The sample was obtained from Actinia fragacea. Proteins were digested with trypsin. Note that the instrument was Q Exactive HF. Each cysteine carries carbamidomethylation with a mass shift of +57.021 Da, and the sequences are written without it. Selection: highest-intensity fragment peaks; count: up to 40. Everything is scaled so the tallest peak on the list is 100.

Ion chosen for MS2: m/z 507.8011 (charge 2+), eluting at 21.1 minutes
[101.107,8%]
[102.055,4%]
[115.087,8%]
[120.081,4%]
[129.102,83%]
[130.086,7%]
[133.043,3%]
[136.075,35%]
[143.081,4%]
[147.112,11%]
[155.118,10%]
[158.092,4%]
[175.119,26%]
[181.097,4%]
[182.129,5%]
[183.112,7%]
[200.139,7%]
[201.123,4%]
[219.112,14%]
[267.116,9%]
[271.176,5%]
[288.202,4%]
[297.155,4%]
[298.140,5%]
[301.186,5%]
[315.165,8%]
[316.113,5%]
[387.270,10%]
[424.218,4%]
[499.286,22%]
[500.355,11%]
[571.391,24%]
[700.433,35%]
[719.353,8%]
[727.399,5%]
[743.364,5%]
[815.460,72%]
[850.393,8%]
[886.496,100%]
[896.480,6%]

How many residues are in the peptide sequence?
Residue count: 9.

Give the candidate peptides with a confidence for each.
* KADEAIVLR	0.99

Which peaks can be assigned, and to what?
  101.11 a_1
  102.06 immonium E
  158.09 y_1-NH3
  175.12 y_1
  182.13 b_2-H2O
  183.11 b_2-NH3
  200.14 b_2
  271.18 y_2-NH3
  288.20 y_2
  297.16 b_3-H2O
  298.14 b_3-NH3
  315.17 b_3
  316.11 internal-ADE
  387.27 y_3
  499.29 p-NH3 2+
  500.36 y_4
  571.39 y_5
  700.43 y_6
  727.40 b_7
  815.46 y_7
  886.50 y_8

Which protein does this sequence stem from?
Lamin-A-like isoform X2 (LOC116306100, A0A6P8IXY5, Actinia tenebrosa), residues 341 to 349.

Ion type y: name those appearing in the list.
y1, y2, y3, y4, y5, y6, y7 and y8.

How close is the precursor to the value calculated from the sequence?
We calculate m/z 507.8007, so the error is +0.7 ppm.